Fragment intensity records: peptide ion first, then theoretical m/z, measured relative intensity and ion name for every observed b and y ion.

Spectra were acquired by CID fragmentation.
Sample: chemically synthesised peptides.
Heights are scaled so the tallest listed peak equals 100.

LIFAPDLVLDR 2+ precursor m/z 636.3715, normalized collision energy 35
227.1754 14 b2
290.1459 2 y2
308.1949 1 y5(2+)
374.2438 18 b3
403.2299 6 y3
414.2347 19 y7(2+)
445.2809 28 b4
449.7533 4 y8(2+)
502.2984 9 y4
523.2875 51 y9(2+)
542.3337 2 b5
579.8295 5 y10(2+)
615.3824 9 y5
657.3607 3 b6
730.4094 3 y6
770.4447 6 b7
827.4622 100 y7
869.5131 6 b8
898.4993 26 y8
982.5972 2 b9
1045.5676 95 y9
1097.6241 1 b10
1158.6517 1 y10

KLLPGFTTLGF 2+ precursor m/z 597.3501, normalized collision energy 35
166.0863 1 y1
223.1077 5 y2
242.1863 2 b2
255.1759 1 b5(2+)
336.1918 1 y3
355.2704 45 b3
379.2340 1 b7(2+)
429.7578 1 b8(2+)
437.2395 2 y4
452.3231 1 b4
486.2999 2 b9(2+)
509.3446 1 b5
514.8106 8 b10(2+)
538.2871 9 y5
656.4130 11 b6
685.3555 1 y6
742.3770 2 y7
757.4607 3 b7
839.4298 100 y8
858.5084 3 b8
952.5139 4 y9
971.5924 13 b9
1028.6139 11 b10
1065.5979 1 y10

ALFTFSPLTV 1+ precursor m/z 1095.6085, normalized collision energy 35
332.1969 1 b3
332.2180 1 y3
429.2708 35 y4
433.2445 2 b4
516.3028 26 y5
580.3130 4 b5
663.3712 7 y6
667.3450 23 b6
764.3978 11 b7
764.4189 11 y7
877.4818 24 b8
911.4873 14 y8
978.5295 100 b9
1024.5714 1 y9

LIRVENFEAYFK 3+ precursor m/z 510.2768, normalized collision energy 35
147.1128 2 y1
192.1419 1 b3(2+)
227.1754 10 b2
229.1259 5 y3(2+)
241.6761 1 b4(2+)
264.6445 2 y4(2+)
294.1812 8 y2
306.1974 8 b5(2+)
329.1658 2 y5(2+)
363.2189 17 b6(2+)
383.2765 6 b3
402.7000 31 y6(2+)
436.7531 37 b7(2+)
457.2445 22 y3
459.7214 13 y7(2+)
482.3449 24 b4
501.2744 96 b8(2+)
524.2427 1 y8(2+)
528.2817 100 y4
536.7929 5 b9(2+)
573.7769 2 y9(2+)
611.3875 17 b5
618.3246 6 b10(2+)
651.8275 59 y10(2+)
657.3243 83 y5
691.8588 6 b11(2+)
708.3695 32 y11(2+)
725.4304 32 b6
804.3926 18 y6
872.4988 16 b7
918.4356 6 y7
1001.5414 1 b8
1047.4781 1 y8
1072.5786 1 b9
1235.6418 1 b10

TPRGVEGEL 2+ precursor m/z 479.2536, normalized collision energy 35
199.1077 1 b2
206.6188 1 b4(2+)
256.1530 1 b5(2+)
261.1445 2 y2
318.1660 6 y3
320.6743 2 b6(2+)
349.1850 3 b7(2+)
355.2088 5 b3
380.2034 1 y7(2+)
412.2303 1 b4
413.7063 100 b8(2+)
428.7298 5 y8(2+)
447.2086 8 y4
511.2987 24 b5
546.2770 1 y5
603.2985 2 y6
640.3413 52 b6
697.3628 16 b7
759.3995 2 y7
826.4053 69 b8
856.4523 1 y8

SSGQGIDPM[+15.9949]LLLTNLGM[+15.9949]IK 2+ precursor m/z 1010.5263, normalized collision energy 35
360.1514 2 b4
407.2323 1 y3
417.1729 1 b5
464.2537 7 y4
509.8019 1 y9(2+)
530.2569 7 b6
566.3439 1 y10(2+)
577.3378 5 y5
645.2839 23 b7
688.3880 6 y12(2+)
691.3807 12 y6
742.3366 1 b8
745.9015 1 y13(2+)
792.4284 32 y7
802.4435 1 y14(2+)
830.9542 4 y15(2+)
889.3720 4 b9
894.9835 4 y16(2+)
905.5125 39 y8
923.4943 17 y17(2+)
967.0103 3 y18(2+)
1002.4561 3 b10
1018.5966 9 y9
1115.5402 17 b11
1131.6805 7 y10
1228.6241 12 b12
1278.7159 2 y11
1329.6719 5 b13
1375.7688 100 y12
1443.7148 3 b14
1490.7957 53 y13
1556.7988 5 b15
1603.8798 3 y14
1613.8203 1 b16
1660.9012 8 y15
1760.8557 2 b17
1845.9813 1 y17
1873.9398 2 b18

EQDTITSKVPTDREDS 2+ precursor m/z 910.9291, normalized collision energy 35
258.1085 1 b2
350.1194 1 y3
373.1354 1 b3
452.2245 1 b8(2+)
474.1831 1 b4
506.2205 14 y4
550.2852 1 b10(2+)
567.2753 1 y10(2+)
587.2672 3 b5
617.7991 2 y11(2+)
621.2474 2 y5
658.3224 1 b12(2+)
674.3412 1 y12(2+)
688.3148 2 b6
722.2952 3 y6
724.8650 26 y13(2+)
736.3730 2 b13(2+)
775.3469 3 b7
782.3785 6 y14(2+)
800.8943 10 b14(2+)
819.3479 100 y7
846.4078 7 y15(2+)
858.4078 51 b15(2+)
903.4418 1 b8
918.4163 17 y8
1002.5102 33 b9
1046.5112 9 y9
1099.5630 1 b10
1133.5433 14 y10
1200.6107 1 b11
1234.5909 26 y11
1315.6376 7 b12
1347.6750 4 y12
1448.7228 2 y13
1563.7496 1 y14